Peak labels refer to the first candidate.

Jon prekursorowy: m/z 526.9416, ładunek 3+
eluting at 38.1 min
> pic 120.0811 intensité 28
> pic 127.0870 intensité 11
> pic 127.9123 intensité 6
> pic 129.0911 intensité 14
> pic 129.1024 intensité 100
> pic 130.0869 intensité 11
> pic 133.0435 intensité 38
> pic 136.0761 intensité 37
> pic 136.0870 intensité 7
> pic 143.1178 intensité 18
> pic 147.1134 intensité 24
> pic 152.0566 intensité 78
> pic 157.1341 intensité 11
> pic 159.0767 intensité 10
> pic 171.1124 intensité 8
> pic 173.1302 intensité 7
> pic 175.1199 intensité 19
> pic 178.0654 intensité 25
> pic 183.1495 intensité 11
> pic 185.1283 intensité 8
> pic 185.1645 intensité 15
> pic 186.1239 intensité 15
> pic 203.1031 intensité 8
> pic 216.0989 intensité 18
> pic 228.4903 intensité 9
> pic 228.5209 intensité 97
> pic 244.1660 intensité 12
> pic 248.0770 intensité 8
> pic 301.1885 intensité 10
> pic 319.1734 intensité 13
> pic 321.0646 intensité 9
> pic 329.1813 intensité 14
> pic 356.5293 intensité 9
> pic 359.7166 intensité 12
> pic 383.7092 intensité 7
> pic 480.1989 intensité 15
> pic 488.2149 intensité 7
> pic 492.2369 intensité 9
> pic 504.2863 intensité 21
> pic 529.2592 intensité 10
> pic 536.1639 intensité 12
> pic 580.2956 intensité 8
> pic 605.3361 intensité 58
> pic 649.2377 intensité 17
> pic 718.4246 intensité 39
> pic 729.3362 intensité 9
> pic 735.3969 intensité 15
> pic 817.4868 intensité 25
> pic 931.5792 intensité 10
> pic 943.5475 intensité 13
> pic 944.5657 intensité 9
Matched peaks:
  175.1199 y1 +R
  319.1734 y3 +SG
  504.2863 y4 +K[Carbamidomethyl]
  605.3361 y5 +T
  718.4246 y6 +L
  359.7166 y6++
  817.4868 y7 +V
  321.0646 b2 +C[Carbamidomethyl]C[Carbamidomethyl]
  536.1639 b5 +SGA
  649.2377 b6 +I
  133.0435 a1
  216.0989 SGA internal
  329.1813 SGAI internal
Peptide: C[Carbamidomethyl]C[Carbamidomethyl]SGAIIVLTK[Carbamidomethyl]SGR (fairly confident)
Explained intensity: 29% | Bonds covered: 9 of 13 | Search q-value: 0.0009 | Protein: Pyruvate kinase PKM (PKM, P14618) | Residues: 423-436 | Protein's organism: Homo sapiens | Residues whose order the peaks leave open: S3-A5, S12-G13

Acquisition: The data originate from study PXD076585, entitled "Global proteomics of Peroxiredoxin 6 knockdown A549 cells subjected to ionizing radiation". The sample was prepared from Homo sapiens. The sample: strain: A549; material: cells. Protein cleavage by trypsin. Data were collected with HCD fragmentation on Orbitrap Exploris 480.